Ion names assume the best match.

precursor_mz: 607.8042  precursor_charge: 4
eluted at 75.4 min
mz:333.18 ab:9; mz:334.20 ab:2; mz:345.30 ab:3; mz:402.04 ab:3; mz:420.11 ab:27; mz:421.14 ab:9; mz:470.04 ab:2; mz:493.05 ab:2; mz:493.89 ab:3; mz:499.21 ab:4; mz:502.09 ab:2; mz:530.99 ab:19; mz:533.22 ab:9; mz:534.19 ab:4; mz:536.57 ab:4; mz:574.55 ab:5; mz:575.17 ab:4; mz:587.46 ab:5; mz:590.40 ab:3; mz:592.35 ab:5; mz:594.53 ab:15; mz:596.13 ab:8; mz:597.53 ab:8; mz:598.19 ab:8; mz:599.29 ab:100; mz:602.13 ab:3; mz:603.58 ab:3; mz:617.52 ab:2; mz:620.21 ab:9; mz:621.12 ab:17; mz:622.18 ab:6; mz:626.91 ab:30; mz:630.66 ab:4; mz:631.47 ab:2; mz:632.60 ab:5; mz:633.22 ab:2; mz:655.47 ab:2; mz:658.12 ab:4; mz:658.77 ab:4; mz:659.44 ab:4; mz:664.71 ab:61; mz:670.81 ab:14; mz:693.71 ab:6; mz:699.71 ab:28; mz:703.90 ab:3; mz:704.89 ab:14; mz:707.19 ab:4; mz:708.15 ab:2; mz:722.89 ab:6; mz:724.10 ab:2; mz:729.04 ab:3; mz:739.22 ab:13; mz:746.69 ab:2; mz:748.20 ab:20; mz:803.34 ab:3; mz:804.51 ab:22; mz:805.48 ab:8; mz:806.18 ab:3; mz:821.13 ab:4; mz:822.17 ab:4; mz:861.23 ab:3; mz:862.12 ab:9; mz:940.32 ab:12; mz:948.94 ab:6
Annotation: 333.18 = y3 +SAR, 420.11 = y4 +S, 533.22 = y5 +I, 620.21 = y6 +S, 707.19 = y7 +S, 748.20 = b12++, 804.51 = b13++ +L, 803.34 = y8-H2O, 739.22 = b12-NH3++ or b12-H2O++, 421.14 = y4 M+1, 708.15 = y7 M+1
Proposed peptide: [TMT6plex]-GVSGDREENSFSLNSSISSAR
Reliability: 0.99
Runners-up: nothing close
Formula: C96[13C]4H163N30[15N]O39
Monoisotopic mass: 2427.1829 Da
Share of listed intensity explained: 21%
Cleavages seen: 7 of 20
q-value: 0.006
Protein: Microtubule-associated protein 2 (Map2, P20357)
Taxon: Mus musculus
Precursor neutral mass: 2427.188 Da
Residues whose order the peaks leave open: G1-S12, S19-R21

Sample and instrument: Species listed for the study: Homo sapiens and Mus musculus. The sample: material: hippocampus; tmt channels: Ubqln2 knockout and wild type littermates mixed; method: TMT10-plex SPS-MS3, Orbitrap Fusion; fraction: 12. Digested with trypsin. Precursors were fragmented using CID. Fragment tolerance: 0.5 m/z.